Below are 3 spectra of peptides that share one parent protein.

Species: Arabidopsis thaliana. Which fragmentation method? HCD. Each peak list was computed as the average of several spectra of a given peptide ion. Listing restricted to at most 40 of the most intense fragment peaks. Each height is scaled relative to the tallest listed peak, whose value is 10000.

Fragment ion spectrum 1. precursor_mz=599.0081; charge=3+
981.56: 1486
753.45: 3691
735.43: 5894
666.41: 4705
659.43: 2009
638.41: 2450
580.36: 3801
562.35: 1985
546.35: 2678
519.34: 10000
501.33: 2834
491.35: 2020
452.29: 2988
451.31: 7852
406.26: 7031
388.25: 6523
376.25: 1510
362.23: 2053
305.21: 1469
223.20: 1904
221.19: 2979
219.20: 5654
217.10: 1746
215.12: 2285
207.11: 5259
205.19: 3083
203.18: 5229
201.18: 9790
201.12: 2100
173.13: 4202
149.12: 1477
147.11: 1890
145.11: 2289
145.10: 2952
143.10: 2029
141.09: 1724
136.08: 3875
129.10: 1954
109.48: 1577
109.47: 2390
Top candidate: (itraq8)-TLFSLDSFEK(itraq8), probability 99%
Identified fragments: y1 451.31, y2 580.36, b1 406.26, b2 519.34, b3 666.41, b4 753.45, b6 981.56, y2-H2O 562.35, b2-H2O 501.33, b4-H2O 735.43, a2 491.35, a3 638.41, intact tag 305.21

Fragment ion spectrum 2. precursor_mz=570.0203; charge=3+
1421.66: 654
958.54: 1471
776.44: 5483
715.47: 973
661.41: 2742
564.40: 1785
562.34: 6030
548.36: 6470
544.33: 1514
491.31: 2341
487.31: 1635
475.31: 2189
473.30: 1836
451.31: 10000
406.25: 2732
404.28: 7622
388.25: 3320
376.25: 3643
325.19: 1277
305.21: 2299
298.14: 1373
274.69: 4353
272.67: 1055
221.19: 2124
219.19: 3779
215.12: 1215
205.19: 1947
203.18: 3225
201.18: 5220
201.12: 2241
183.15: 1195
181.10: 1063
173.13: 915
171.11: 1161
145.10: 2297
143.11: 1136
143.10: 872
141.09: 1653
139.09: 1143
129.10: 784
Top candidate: (itraq8)-VSAVDLSLAPK(itraq8), probability 99%
Identified fragments: y1 451.31, y2 548.36, y2(2+) 274.69, b1 404.28, b2 491.31, b3 562.34, b4 661.41, b5 776.44, b2-H2O 473.30, b3-H2O 544.33, b7-H2O 958.54, int(AV) 171.11, int(LS-CO) 173.13, int(LS) 201.12, intact tag 305.21

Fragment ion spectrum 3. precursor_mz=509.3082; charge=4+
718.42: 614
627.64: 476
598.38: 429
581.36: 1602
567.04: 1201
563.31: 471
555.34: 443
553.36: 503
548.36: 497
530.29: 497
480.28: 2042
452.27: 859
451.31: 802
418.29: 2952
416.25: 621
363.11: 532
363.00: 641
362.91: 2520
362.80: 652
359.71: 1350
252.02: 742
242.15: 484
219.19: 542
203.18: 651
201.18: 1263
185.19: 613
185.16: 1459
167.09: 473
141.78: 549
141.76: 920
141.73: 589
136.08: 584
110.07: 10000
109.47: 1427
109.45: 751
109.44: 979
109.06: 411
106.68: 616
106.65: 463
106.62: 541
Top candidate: (itraq8)-LYHLQVALGHFK(itraq8), probability 99%
Identified fragments: y1 451.31, y2 598.38, b1 418.29, b2 581.36, b3 718.42, b3(2+) 359.71, b4(2+) 416.25, b5(2+) 480.28, a2 553.36, int(LQ) 242.15, Imm-H 110.07, Imm-Y 136.08

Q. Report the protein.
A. Glutathione S-transferase DHAR1, mitochondrial (DHAR1, Q9FWR4).

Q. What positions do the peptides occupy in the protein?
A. VSAVDLSLAPK (147-157), LYHLQVALGHFK (158-169), TLFSLDSFEK (186-195).

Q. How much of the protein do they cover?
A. Sequence coverage is 15% (33 of 213 residues).